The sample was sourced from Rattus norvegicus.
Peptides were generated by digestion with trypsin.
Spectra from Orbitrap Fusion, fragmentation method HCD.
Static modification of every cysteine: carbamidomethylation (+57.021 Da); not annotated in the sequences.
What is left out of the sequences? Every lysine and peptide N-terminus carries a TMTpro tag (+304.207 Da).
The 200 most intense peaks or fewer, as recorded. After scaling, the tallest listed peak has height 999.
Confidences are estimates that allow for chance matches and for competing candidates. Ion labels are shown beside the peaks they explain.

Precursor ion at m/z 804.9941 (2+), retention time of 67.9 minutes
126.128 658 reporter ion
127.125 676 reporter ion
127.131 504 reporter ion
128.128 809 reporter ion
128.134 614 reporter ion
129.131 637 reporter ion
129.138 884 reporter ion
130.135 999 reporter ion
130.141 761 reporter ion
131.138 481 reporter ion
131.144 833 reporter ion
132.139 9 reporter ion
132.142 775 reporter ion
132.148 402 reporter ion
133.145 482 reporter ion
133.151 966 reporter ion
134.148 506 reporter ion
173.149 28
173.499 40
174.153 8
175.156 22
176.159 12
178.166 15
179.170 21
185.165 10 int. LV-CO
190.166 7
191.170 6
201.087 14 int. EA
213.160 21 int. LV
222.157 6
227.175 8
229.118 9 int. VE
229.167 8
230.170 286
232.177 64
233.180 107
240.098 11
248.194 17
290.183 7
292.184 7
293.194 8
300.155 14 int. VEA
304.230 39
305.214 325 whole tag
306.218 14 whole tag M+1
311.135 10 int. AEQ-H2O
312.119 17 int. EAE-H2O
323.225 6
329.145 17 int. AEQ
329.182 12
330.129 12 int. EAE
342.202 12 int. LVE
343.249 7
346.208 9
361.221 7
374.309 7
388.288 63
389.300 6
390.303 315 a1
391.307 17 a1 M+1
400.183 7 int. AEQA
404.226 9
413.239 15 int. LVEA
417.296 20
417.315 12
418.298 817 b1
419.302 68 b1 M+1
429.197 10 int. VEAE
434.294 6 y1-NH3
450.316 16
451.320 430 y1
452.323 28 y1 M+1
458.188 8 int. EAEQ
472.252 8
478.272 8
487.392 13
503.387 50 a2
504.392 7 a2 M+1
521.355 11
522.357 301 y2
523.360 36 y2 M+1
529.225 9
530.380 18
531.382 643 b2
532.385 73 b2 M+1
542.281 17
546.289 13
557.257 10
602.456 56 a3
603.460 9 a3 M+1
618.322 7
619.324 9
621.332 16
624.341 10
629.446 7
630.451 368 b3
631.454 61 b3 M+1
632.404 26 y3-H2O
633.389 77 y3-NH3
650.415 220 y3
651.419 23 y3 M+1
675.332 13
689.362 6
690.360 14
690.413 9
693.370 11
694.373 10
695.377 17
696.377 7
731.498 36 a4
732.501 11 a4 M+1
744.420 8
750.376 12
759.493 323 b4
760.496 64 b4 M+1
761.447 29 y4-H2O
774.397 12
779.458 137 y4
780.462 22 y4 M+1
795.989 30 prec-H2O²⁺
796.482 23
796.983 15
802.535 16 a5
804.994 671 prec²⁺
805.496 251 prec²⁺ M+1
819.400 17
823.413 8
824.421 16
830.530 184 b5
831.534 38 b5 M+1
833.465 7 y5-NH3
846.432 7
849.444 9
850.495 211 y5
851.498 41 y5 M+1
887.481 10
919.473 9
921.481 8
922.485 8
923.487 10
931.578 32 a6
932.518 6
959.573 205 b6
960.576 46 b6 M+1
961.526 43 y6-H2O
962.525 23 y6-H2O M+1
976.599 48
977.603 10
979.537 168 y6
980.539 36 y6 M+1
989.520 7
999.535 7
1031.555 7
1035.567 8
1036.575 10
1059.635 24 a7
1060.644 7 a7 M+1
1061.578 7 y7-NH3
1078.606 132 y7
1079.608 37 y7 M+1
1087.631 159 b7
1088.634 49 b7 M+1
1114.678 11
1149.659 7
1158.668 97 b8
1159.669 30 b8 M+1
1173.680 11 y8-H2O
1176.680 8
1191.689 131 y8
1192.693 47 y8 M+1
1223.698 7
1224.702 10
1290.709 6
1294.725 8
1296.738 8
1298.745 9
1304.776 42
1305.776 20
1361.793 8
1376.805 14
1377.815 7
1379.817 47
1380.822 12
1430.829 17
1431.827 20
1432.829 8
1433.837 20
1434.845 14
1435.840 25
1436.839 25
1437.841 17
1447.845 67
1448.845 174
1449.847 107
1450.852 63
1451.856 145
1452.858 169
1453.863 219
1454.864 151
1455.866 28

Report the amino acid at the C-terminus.
Lysine, symbol K.

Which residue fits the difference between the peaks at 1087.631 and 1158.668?
Between the peaks lies a gap of 71.037, matching alanine (A), for which the residue mass is 71.037.

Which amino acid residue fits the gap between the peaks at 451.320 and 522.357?
A residue mass of 71.037, that of alanine (A), matches the observed gap of 71.037.

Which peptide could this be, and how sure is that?
LLVEAEQAK (confidence 99%)

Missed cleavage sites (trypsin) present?
No missed sites.

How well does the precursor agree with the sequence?
The theoretical value, m/z 804.9945, yields a relative error of -0.4 ppm.